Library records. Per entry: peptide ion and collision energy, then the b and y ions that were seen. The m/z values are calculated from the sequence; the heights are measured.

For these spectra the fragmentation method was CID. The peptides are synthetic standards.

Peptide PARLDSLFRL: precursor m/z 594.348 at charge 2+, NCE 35
169.097:0.004 [b2]
277.158:0.005 [b5(2+)]
288.203:0.028 [y2]
320.674:0.005 [b6(2+)]
325.198:0.091 [b3]
377.216:0.011 [b7(2+)]
432.253:0.001 [y7(2+)]
435.271:0.054 [y3]
438.282:0.033 [b4]
450.751:0.011 [b8(2+)]
510.303:0.095 [y8(2+)]
528.801:0.378 [b9(2+)]
545.822:0.043 [y9(2+)]
548.355:0.049 [y4]
553.309:1.000 [b5]
635.388:0.976 [y5]
640.341:0.040 [b6]
750.414:0.162 [y6]
753.425:0.214 [b7]
863.499:0.229 [y7]
900.494:0.214 [b8]
1019.600:0.005 [y8]
1056.595:0.005 [b9]
1090.637:0.001 [y9]

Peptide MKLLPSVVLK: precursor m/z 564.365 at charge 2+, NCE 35
260.143:0.219 [b2]
260.197:0.219 [y2]
273.186:0.002 [y5(2+)]
292.185:0.002 [b5(2+)]
335.701:0.003 [b6(2+)]
359.265:0.016 [y3]
373.227:0.174 [b3]
378.255:0.004 [y7(2+)]
385.236:0.004 [b7(2+)]
434.770:0.009 [b8(2+)]
434.797:0.009 [y8(2+)]
458.334:0.030 [y4]
486.311:0.322 [b4]
491.312:0.008 [b9(2+)]
498.844:0.122 [y9(2+)]
545.366:0.040 [y5]
583.364:0.008 [b5]
642.419:0.648 [y6]
670.396:0.007 [b6]
755.503:0.422 [y7]
769.464:0.013 [b7]
868.532:1.000 [b8]
868.587:1.000 [y8]
981.617:0.050 [b9]
996.682:0.030 [y9]

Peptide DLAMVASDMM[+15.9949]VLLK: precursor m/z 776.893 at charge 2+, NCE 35
229.118:0.040 [b2]
260.197:0.093 [y2]
300.155:0.165 [b3]
373.281:0.100 [y3]
431.196:0.166 [b4]
433.230:0.003 [y7(2+)]
472.349:0.096 [y4]
476.746:0.003 [y8(2+)]
512.264:0.031 [y9(2+)]
530.264:0.294 [b5]
561.799:0.013 [y10(2+)]
601.301:0.269 [b6]
619.385:0.083 [y5]
627.319:0.074 [y11(2+)]
662.837:0.082 [y12(2+)]
688.333:0.125 [b7]
719.379:0.010 [y13(2+)]
750.425:0.147 [y6]
803.360:0.049 [b8]
865.452:0.239 [y7]
934.401:0.075 [b9]
952.484:0.639 [y8]
1023.521:1.000 [y9]
1081.436:0.084 [b10]
1122.590:0.354 [y10]
1180.505:0.124 [b11]
1253.630:0.076 [y11]
1293.589:0.254 [b12]
1324.667:0.020 [y12]
1406.673:0.240 [b13]

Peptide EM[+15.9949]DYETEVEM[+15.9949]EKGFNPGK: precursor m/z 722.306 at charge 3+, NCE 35
204.134:0.001 [y2]
208.119:0.001 [y4(2+)]
277.085:0.009 [b2]
281.653:0.005 [y5(2+)]
301.187:0.036 [y3]
310.164:0.023 [y6(2+)]
374.211:0.297 [y7(2+)]
392.112:0.005 [b3]
415.230:0.015 [y4]
438.732:0.011 [y8(2+)]
512.250:0.112 [y9(2+)]
555.176:0.011 [b4]
562.298:0.004 [y5]
576.771:0.244 [y10(2+)]
619.320:0.039 [y6]
626.306:0.394 [y11(2+)]
684.218:0.014 [b5]
690.827:0.343 [y12(2+)]
741.351:0.955 [y13(2+)]
747.415:0.012 [y7]
773.800:0.008 [b12(2+)]
785.266:0.004 [b6]
805.872:1.000 [y14(2+)]
876.457:0.008 [y8]
887.404:0.210 [y15(2+)]
914.308:0.014 [b7]
932.866:0.018 [b15(2+)]
944.917:0.477 [y16(2+)]
981.393:0.005 [b16(2+)]
1009.903:0.007 [b17(2+)]
1023.493:0.009 [y9]
1142.419:0.006 [b9]
1152.535:0.001 [y10]
1251.604:0.003 [y11]
1418.497:0.001 [b11]
1546.592:0.001 [b12]

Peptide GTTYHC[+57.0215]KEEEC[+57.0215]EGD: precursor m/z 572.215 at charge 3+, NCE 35
191.066:0.057 [y2]
260.124:0.001 [b3]
280.627:0.001 [b5(2+)]
320.109:0.015 [y3]
423.187:0.003 [b4]
424.690:0.005 [b7(2+)]
480.139:0.047 [y4]
489.211:0.016 [b8(2+)]
553.732:0.248 [b9(2+)]
560.246:1.000 [b5]
578.200:0.003 [y9(2+)]
609.182:0.034 [y5]
618.253:0.136 [b10(2+)]
646.730:0.005 [y10(2+)]
698.269:0.165 [b11(2+)]
720.277:0.008 [b6]
728.261:0.030 [y11(2+)]
738.225:0.005 [y6]
762.790:0.845 [b12(2+)]
778.785:0.202 [y12(2+)]
791.301:0.781 [b13(2+)]
829.309:0.001 [y13(2+)]
848.372:0.002 [b7]
867.267:0.003 [y7]
977.415:0.001 [b8]
995.362:0.001 [y8]
1106.457:0.001 [b9]
1235.500:0.001 [b10]

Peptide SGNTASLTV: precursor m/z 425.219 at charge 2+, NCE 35
145.061:0.037 [b2]
219.134:1.000 [y2]
259.104:0.069 [b3]
332.218:0.700 [y3]
360.151:0.340 [b4]
419.250:0.266 [y4]
431.188:0.747 [b5]
490.287:0.412 [y5]
518.221:0.656 [b6]
591.335:0.098 [y6]
631.305:0.510 [b7]
705.378:0.011 [y7]
732.352:0.960 [b8]
762.399:0.004 [y8]